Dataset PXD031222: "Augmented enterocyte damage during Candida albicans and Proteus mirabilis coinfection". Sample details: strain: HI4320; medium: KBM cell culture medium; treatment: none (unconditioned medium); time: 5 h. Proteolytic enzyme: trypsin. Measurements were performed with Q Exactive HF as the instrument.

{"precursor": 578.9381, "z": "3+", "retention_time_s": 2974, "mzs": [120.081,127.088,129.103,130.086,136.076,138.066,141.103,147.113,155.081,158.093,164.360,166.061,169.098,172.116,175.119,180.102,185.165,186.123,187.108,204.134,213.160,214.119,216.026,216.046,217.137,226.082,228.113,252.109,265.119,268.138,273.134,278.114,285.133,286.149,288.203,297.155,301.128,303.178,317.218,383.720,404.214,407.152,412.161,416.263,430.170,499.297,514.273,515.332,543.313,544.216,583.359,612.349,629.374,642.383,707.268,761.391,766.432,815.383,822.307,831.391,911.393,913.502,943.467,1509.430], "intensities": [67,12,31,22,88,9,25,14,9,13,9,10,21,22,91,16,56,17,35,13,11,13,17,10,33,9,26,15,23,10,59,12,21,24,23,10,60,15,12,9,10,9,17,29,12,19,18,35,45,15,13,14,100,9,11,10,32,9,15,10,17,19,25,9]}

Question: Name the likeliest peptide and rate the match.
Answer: HYENYDFHNVIQR
Probability: 99%

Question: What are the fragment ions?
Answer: 629.374 y5 | 175.119 y1 | 136.076 immonium Y | 120.081 immonium F | 301.128 b2 | 273.134 a2 | 185.165 int. VI-CO | 515.332 y4 | 766.432 y6 | 416.263 y3 | 286.149 y2-NH3 | 285.133 int. FH | 913.502 y7 | 186.123 int. NV-CO | 412.161 b3-H2O | 822.307 b6 | 252.109 int. HN | 303.178 y2 | 544.216 b4 | 612.349 y5-NH3 | 158.093 y1-NH3 | 214.119 int. NV | 278.114 int. NY | 430.170 b3 | 213.160 int. VI | 383.720 y6^2

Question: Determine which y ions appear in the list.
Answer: y1, y2, y3, y4, y5, y6 and y7.

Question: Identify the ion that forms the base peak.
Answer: The ion observed at m/z 629.374 is y5. It represents the last 5 residues (NVIQR), charge 1+.

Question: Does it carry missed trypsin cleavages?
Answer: Zero missed sites.